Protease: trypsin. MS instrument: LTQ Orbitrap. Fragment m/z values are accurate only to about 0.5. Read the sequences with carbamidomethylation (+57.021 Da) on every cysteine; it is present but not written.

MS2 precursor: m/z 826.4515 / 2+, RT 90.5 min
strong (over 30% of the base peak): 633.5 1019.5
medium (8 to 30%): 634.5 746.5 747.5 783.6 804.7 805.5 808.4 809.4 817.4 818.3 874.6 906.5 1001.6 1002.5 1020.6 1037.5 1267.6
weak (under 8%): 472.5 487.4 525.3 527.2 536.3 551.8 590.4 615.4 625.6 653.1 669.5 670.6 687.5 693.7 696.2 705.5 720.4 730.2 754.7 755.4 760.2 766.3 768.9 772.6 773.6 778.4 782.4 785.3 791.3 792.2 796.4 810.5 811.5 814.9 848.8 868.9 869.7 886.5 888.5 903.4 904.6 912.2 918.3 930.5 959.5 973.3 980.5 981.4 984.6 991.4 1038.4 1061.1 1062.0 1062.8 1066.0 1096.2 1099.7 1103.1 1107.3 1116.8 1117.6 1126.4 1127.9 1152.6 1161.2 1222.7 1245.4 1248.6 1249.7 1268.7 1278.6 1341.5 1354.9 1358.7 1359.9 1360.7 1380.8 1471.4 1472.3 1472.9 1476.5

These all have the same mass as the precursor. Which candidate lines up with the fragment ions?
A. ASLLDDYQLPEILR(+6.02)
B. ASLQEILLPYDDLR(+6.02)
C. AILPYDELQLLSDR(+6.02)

A.

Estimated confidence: 99%
Annotated peaks: 536.3: y4, 633.5: y5, 746.5: y6, 747.5: y6 iso1, 778.4: b7, 817.4: parent-H2O++, 874.6: y7, 888.5: b8-H2O, 906.5: b8, 1001.6: b9-H2O, 1019.5: b9, 1020.6: b9 iso1, 1037.5: y8, 1038.4: y8 iso1, 1152.6: y9, 1249.7: y10-H2O, 1267.6: y10, 1268.7: y10 iso1, 1358.7: b12, 1380.8: y11